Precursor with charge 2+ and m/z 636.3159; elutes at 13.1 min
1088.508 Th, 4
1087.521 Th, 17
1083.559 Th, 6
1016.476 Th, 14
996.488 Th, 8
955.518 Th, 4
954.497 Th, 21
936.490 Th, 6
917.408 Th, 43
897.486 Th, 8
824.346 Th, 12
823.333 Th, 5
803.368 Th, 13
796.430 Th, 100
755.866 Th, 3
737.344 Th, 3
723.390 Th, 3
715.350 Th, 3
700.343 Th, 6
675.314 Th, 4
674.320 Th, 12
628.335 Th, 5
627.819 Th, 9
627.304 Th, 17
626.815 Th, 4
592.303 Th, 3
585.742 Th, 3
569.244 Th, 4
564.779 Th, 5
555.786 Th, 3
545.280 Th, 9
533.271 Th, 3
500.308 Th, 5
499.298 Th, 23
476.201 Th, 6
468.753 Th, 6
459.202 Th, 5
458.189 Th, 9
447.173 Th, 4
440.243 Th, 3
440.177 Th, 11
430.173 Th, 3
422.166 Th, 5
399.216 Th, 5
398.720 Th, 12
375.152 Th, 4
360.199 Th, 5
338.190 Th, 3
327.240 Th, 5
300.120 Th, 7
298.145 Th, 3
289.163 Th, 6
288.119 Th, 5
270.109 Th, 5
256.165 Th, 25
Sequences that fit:
#1 STEGTPAEPLNR (0.99)
PTMs: none; Molecular formula: C52H86N16O21; Monoisotopic mass: 1270.6153 Da; Precursor mass error: +1.5 ppm; Explained intensity: 48%; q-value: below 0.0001; Protein match: Hypothetical adventurous gliding motility protein AgmN (agmN, Q1DBP8); Position in protein: 489-500; Protein's organism: Myxococcus xanthus; Precursor neutral mass: 1270.617 Da; Order not fixed by the main ion series: S1-T2, P6-A7, P9-L10, N11-R12
Assigned peaks: y2 at 289.163, y4 at 499.298, y5 at 628.335, y7 at 796.430, y7++ at 398.720, y8 at 897.486, y9 at 954.497, y10 at 1083.559, b4 at 375.152, b5 at 476.201, y8-H2O++ at 440.243, y9-H2O at 936.490, y9-H2O++ at 468.753, y10-H2O++ at 533.271, b3-H2O at 300.120, b5-H2O at 458.189, precursor-H2O++ at 627.304, int TEG-H2O at 270.109, int TEG at 288.119

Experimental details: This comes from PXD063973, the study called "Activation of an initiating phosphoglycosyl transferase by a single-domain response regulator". Species: Myxococcus xanthus DK 1622. Experimental condition: strain: DK1622 background; material: cells. The protease used was trypsin. The mass spectrometer used was Orbitrap Exploris 480, with HCD as the fragmentation method.